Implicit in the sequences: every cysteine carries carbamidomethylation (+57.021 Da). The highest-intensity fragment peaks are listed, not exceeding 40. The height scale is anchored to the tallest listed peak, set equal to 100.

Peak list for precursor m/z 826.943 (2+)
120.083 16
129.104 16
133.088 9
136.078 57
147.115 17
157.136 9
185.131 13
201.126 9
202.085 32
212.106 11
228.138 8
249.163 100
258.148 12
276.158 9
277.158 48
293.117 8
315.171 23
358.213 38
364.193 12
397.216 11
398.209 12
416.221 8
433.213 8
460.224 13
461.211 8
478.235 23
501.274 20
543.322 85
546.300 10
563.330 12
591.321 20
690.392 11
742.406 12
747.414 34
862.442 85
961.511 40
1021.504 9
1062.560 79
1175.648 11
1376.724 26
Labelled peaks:
147.12	y(1)
276.16	y(2)
543.32	y(5)
690.39	y(6)
747.41	y(7)
862.44	y(8)
961.51	y(9)
1062.56	y(10)
1175.65	y(11)
1376.72	y(13)
277.16	b(2)
364.19	b(3)
478.24	b(4)
591.32	b(5)
129.10	y(1)-18
258.15	y(2)-18
460.22	b(4)-18
461.21	b(4)-17
249.16	a(2)
563.33	a(5)
201.13	internal IS
202.09	internal SN
228.14	internal NI
315.17	internal ISN
397.22	internal PGIE
416.22	internal SNIT
120.08	Imm-F
136.08	Imm-Y
Potential peptides:
1) YISNITVN(+0.98)GFPGIEK, very high
Molecular formula: C76H117N17O24
Calculated mass: 1651.8457 Da
Share of listed intensity explained: 84%
Backbone bonds with an ion: 11 of 14
Measured neutral mass: 1651.871 Da
Residues whose order the peaks leave open: Y1-I2, P11-I13

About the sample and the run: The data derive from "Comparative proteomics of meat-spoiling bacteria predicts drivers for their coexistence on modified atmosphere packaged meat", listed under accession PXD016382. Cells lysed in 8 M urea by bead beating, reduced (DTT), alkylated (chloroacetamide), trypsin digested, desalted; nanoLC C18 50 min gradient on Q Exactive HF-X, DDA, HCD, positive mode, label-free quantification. Sample details: material: bacterial cells; medium: meat simulation medium; time: exponential growth phase. Enzyme: trypsin. Mass spectrometer: Q Exactive HF-X. Fragmentation method: HCD.